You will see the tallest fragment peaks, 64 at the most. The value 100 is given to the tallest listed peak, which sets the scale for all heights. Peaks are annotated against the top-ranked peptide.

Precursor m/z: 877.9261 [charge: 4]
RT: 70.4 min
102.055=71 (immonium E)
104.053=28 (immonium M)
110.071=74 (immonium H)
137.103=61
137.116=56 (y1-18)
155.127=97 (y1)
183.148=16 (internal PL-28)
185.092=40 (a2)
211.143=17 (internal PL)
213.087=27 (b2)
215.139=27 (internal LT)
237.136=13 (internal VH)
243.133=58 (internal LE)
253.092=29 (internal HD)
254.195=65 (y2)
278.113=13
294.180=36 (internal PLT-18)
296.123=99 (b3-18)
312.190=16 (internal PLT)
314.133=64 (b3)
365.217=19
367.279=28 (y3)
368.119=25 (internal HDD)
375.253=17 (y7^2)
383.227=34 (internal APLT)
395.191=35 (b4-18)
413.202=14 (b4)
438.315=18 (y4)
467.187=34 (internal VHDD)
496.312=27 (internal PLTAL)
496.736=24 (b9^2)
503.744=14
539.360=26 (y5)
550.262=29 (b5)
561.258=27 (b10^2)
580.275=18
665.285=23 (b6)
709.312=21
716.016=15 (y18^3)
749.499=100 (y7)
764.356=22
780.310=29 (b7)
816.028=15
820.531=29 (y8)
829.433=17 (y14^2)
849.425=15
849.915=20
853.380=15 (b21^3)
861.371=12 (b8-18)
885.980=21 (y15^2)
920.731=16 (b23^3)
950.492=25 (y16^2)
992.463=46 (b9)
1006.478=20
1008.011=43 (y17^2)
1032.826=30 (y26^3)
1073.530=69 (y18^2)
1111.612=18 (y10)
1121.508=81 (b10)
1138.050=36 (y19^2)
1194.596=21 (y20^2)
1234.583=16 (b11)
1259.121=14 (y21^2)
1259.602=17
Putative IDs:
1. DPTVHDDVLELEMDELNR[+10.0083]HEC[+57.0215]MAPLTALVK[+8.0142] | near certain, 99%
Theoretical neutral mass: 3507.6803 Da | Precursor mass error: -1.4 ppm | From protein: DNA-dependent protein kinase catalytic subunit (PRKDC, P78527) | Protein's organism: Homo sapiens | Residues whose order the peaks leave open: D1-P2, V8-L9, N17-E20, P24-L25

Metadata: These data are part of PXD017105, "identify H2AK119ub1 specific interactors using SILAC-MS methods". This sample is of Homo sapiens origin. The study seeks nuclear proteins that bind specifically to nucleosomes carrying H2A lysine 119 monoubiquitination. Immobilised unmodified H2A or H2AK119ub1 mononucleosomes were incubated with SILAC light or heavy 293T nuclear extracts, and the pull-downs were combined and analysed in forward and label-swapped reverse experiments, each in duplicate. The proteins had been digested by trypsin. Instrument and fragmentation method: Q Exactive, HCD.